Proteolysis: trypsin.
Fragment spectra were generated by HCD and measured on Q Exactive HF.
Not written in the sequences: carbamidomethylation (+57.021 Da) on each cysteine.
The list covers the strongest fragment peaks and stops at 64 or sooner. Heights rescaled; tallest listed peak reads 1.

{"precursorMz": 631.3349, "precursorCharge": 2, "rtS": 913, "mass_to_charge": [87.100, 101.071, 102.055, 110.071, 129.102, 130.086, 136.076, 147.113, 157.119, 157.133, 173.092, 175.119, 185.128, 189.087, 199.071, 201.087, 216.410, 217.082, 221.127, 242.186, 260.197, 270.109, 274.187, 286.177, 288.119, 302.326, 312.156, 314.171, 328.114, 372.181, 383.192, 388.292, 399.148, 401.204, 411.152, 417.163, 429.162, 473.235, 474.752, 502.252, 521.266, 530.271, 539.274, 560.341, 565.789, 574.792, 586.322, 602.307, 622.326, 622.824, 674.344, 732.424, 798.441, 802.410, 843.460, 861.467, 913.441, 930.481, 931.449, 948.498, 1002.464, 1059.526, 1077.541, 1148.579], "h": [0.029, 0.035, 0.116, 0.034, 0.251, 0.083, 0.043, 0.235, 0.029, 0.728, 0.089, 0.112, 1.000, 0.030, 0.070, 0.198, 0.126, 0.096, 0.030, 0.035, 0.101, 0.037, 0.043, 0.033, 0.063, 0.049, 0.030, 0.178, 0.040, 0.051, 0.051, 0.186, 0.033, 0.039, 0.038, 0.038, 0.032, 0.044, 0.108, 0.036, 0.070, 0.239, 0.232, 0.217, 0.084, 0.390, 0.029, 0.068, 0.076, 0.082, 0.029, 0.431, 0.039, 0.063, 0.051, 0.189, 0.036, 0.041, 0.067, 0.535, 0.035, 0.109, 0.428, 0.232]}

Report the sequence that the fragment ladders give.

Taking the precursor at m/z 631.3349 with its charge of 2+, we get a neutral mass of 1260.655 Da.

We read the y series from the C-terminus, starting from water plus a proton (19.018):
y1 147.113: +128.095 = K
y2 260.197: +113.084 = L/I
y3 388.292: +128.095 = K
y5 560.341: +172.049 = a gap that fits D + G (order open)
y7 732.424: +172.083 = a gap that fits A + T (order open)
y8 861.467: +129.043 = E
y9 948.498: +87.031 = S
y10 1077.541: +129.043 = E
y11 1148.579: +71.038 = A
From: last y ion; to: whole peptide (MH+); difference: 113.08 = L/I

b series, N-terminal residue first, counted from a proton (1.007):
b2 185.128: +184.121 = a gap that fits A + L/I (order open)
b3 314.171: +129.043 = E
b4 401.204: +87.033 = S
b ion 1002.464: +601.260 = unidentified residues
From: last b ion; to: whole peptide (MH+ - H2O); difference: 241.19 = a gap that fits K + L/I (order open)

What the steps support is LAESE[gap 172.083][gap 172.049]KLK; they leave the rest open. Read L as L or I.

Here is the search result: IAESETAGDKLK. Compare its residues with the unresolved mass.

172.083: TA, 172.085 by calculation
172.049: GD, 172.048 by calculation
The whole peptide comes to 1260.656 Da, against 1260.655 measured.

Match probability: 99%
Fragment matches: immonium E 102.055; y1-H2O 129.102; y1-NH3 130.086; y1 147.113; a2 157.133; int(TA) 173.092; b2 185.128; int(ES-CO) 189.087; int(ES-H2O) 199.071; int(AE) 201.087; int(ES) 217.082; y2-H2O 242.186; y2 260.197; int(AES-H2O) 270.109; a3 286.177; int(AES) 288.119; b3 314.171; b4-H2O 383.192; y3 388.292; b4 401.204; int(AESE) 417.163; y9++ 474.752; y10-H2O++ 530.271; y10++ 539.274; y5 560.341; y11-H2O++ 565.789; y11++ 574.792; parent-H2O++ 622.326; parent-NH3++ 622.824; y7 732.424; y8-H2O 843.460; y8 861.467; y9-H2O 930.481; y9 948.498; b10 1002.464; y10-H2O 1059.526; y10 1077.541; y11 1148.579